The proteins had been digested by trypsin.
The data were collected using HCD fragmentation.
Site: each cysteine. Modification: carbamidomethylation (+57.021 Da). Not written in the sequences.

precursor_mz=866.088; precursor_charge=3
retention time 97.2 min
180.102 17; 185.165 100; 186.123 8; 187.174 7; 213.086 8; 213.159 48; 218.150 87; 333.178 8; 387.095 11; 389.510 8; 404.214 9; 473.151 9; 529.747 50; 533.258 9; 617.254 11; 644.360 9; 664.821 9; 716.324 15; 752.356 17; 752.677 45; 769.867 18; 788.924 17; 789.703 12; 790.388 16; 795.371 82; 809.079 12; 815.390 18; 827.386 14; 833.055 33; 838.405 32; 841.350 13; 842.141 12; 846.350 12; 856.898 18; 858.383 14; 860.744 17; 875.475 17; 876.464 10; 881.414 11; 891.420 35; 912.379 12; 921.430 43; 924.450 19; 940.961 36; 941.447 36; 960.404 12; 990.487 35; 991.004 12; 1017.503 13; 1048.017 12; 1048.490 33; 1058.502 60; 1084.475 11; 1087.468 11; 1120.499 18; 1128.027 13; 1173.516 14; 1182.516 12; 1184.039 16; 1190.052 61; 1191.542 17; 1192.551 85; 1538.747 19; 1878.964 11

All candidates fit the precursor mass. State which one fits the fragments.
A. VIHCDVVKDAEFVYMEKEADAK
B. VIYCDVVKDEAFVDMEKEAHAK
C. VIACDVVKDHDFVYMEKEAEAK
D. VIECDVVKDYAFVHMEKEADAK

Choice D, VIECDVVKDYAFVHMEKEADAK. Count of matched b and y ions: 10 for A, 9 for B, 4 for C and 23 for D.

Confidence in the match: 99%
Fragment annotation: 185.165: a2, 213.159: b2, 218.150: y2, 333.178: y3, 404.214: y4, 529.747: y9++, 533.258: y5, 617.254: b5, 716.324: b6, 769.867: b13++, 790.388: y7, 815.390: b7, 827.386: y14++, 833.055: y21+++, 838.405: b14++, 891.420: y15++, 921.430: y8, 940.961: y16++, 990.487: y17++, 1048.017: y18++, 1058.502: b9, 1128.027: y19++, 1184.039: y20-NH3++, 1190.052: b20++, 1192.551: y20++, 1538.747: b13